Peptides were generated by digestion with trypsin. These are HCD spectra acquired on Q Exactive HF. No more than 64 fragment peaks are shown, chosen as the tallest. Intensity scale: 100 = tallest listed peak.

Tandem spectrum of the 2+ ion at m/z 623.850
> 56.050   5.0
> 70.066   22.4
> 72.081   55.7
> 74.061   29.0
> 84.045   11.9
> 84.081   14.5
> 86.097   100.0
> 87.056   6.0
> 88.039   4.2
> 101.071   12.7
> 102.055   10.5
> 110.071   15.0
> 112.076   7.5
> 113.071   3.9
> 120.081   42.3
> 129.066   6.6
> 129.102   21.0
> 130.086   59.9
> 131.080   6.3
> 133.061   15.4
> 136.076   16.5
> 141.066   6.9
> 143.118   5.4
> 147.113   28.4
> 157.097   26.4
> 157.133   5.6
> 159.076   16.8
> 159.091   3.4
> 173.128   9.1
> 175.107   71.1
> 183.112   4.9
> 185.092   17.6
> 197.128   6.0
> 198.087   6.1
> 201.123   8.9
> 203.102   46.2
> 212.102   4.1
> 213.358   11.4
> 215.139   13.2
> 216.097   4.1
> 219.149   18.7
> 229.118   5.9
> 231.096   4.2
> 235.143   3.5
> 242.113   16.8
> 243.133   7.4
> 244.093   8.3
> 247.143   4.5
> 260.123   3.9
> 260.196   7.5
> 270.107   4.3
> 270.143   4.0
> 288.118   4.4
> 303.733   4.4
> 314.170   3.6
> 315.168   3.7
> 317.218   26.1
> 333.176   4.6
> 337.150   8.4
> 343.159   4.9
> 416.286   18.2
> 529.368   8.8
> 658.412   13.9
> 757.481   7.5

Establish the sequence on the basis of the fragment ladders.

A precursor at m/z 623.850 with charge 2+ means a neutral mass of 1245.685 Da.

y ladder (C-terminus first), start = water + proton (19.018):
y1 147.113: +128.095 = K
y2 260.196: +113.083 = L/I
y3 317.218: +57.022 = G
y4 416.286: +99.068 = V
y5 529.368: +113.082 = L/I
y6 658.412: +129.044 = E
y7 757.481: +99.069 = V
Intact peptide (MH+) less the final y ion: 489.21 = an unread stretch

b series, N-terminal residue first, counted from a proton (1.007):
b2 203.102: +202.095 = possibly A + M, or C + V, or T + T
b3 260.123: +57.021 = G

From b 260.123, y 757.481 and the neutral mass: 230.10 = possibly E + T, or M + V

These steps get as far as (202.095 Da)G(230.10 Da)VELVGLK, leaving the gaps open. Read L as L or I.

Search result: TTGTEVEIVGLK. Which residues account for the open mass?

202.095: TT, 202.095 by calculation
230.10: TE, 230.090 by calculation
The peptide's calculated mass is 1245.682 Da.

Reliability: 99%
What each peak is: 72.08 imm(V); 74.06 a1; 84.05 imm(E-H2O); 84.08 imm(K-NH3); 86.10 imm(L/I); 102.06 imm(E); 129.10 y1-H2O; 130.09 y1-NH3; 131.08 TG-CO internal; 141.07 TG-H2O internal; 147.11 y1; 157.10 VG internal; 159.08 TG internal; 175.11 a2; 185.09 b2-H2O; 201.12 EV-CO internal; 203.10 b2; 215.14 EI-CO internal; 229.12 EV internal; 231.10 TE internal; 242.11 b3-H2O; 243.13 EI internal; 260.12 b3; 260.20 y2; 270.11 GTE-H2O internal; 288.12 GTE internal; 317.22 y3; 343.16 b4-H2O; 416.29 y4; 529.37 y5; 658.41 y6; 757.48 y7